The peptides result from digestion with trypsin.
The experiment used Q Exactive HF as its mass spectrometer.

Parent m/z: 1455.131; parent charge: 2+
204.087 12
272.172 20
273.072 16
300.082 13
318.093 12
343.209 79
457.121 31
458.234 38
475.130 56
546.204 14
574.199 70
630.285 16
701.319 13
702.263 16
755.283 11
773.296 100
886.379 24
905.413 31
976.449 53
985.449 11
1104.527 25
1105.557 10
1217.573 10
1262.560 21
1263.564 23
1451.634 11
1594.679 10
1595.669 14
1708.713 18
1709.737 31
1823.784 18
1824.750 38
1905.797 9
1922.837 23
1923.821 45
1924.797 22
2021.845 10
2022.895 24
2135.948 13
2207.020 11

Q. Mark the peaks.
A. {"272.172": "y2", "343.209": "y3", "458.234": "y4", "630.285": "y6", "701.319": "y7", "905.413": "y9", "976.449": "y10", "273.072": "b2", "475.130": "b4", "574.199": "b5", "702.263": "b6", "773.296": "b7", "886.379": "b8", "985.449": "b9", "457.121": "b4-H2O", "755.283": "b7-H2O", "546.204": "a5", "300.082": "int DSD-H2O", "318.093": "int DSD"}

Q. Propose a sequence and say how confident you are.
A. [Acetyl]-DDSDVQALVVDNGSGMC[Carbamidomethyl]KAGFAGDDAPR
Probability: 99%

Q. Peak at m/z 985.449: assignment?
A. It is b9 at m/z 985.449: the first 9 residues (DDSDVQALV), charge 1+.